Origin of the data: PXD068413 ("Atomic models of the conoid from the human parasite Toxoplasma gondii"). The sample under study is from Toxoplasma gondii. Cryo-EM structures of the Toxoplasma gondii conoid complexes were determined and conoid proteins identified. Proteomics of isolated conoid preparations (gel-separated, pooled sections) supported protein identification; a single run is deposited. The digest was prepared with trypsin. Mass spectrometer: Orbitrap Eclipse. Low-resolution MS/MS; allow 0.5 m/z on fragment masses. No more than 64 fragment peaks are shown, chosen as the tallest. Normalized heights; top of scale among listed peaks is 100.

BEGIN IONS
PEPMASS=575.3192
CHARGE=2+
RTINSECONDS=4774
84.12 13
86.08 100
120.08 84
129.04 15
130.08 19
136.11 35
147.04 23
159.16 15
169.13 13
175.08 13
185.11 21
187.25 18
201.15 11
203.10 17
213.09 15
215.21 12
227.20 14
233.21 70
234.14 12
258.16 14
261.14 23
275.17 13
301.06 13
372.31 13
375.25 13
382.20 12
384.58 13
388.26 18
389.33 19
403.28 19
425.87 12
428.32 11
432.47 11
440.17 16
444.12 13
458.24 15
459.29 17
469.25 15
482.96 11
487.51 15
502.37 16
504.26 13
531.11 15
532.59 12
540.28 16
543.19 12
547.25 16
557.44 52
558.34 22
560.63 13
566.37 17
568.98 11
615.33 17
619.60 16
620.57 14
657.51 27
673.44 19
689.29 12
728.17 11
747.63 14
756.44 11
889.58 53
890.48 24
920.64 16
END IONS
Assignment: FLSEWVIQK - 0.99
PTMs: none; Calculated mass: 1148.6230 Da; Mass error: +0.7 ppm; Matched intensity: 33%; Order not shown by the fragments: F1-L2, S3-E4, W5-V6
Fragment ions: Imm-L/I 86.08, a2 233.21, y7 889.58, y7 isotope 890.48, y1 147.04, b2 261.14, y5 673.44, y1-NH3 130.08, y3 388.26, b4-H2O 459.29, precursor-H2O^2 566.37, Imm-W 159.16, y2-NH3 258.16, y2 275.17